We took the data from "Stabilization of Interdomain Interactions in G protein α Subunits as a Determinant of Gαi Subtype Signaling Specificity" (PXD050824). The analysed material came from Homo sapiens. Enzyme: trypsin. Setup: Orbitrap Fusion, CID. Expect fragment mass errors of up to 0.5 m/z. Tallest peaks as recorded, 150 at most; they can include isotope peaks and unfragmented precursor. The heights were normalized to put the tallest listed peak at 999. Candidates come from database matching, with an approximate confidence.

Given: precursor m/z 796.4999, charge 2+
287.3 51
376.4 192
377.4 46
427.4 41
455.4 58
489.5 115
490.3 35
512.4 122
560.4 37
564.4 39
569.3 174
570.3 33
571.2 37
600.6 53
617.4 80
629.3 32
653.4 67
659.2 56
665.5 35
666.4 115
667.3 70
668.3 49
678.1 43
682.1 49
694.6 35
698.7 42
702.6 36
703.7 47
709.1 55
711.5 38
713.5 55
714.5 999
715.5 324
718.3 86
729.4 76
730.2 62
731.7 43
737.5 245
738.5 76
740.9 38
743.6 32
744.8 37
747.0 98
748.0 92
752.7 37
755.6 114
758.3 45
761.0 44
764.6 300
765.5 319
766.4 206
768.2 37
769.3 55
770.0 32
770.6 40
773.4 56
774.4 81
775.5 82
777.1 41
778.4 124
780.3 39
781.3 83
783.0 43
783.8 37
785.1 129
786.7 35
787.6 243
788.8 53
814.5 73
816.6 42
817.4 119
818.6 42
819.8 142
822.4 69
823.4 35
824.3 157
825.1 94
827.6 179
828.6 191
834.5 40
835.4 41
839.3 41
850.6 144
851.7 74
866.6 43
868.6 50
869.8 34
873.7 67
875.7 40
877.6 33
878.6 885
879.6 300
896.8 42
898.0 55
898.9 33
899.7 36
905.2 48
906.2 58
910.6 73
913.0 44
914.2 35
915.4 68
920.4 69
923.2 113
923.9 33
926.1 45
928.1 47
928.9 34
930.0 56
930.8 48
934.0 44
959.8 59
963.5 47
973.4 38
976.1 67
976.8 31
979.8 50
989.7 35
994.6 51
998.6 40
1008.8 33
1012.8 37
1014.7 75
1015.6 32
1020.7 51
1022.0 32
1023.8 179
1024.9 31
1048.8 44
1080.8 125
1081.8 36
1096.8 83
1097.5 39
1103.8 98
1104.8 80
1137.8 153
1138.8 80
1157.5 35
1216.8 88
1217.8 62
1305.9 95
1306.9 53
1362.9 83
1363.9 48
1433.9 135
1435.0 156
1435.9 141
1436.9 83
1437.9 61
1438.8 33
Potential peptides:
- (+229.16)-GPAGGPVLPQLK(+229.16) - 99%
Formula: C68[13C]8H128N16[15N]2O18
Error: -0.7 ppm
Share of listed intensity explained: 46%
Cleavages seen: 10 of 11
Protein match: Ras and Rab interactor 1 (RIN1, Q13671)
Organism: Homo sapiens
Neutral mass: 1590.985 Da
Marked peaks:
- y1, 376.4
- y2, 489.5
- y3, 617.4
- y4, 714.5
- y5, 827.6
- y7, 1023.8
- y8, 1080.8
- y9, 1137.8
- y11, 1305.9
- b1, 287.3
- b3, 455.4
- b4, 512.4
- b5, 569.3
- b6, 666.4
- b7, 765.5
- b8, 878.6
- b10, 1103.8
- b11, 1216.8
- a3, 427.4
- a7, 737.5
- a8, 850.6
- prec-H2O^2+, 787.6
- y1 13C, 377.4
- y2 13C, 490.3
- b5 13C, 570.3
- y4 13C, 715.5
- b7 13C, 766.4
- b8 13C, 879.6
- y7 13C, 1024.9
- y8 13C, 1081.8
- b10 13C, 1104.8
- y9 13C, 1138.8
- b11 13C, 1217.8
- y11 13C, 1306.9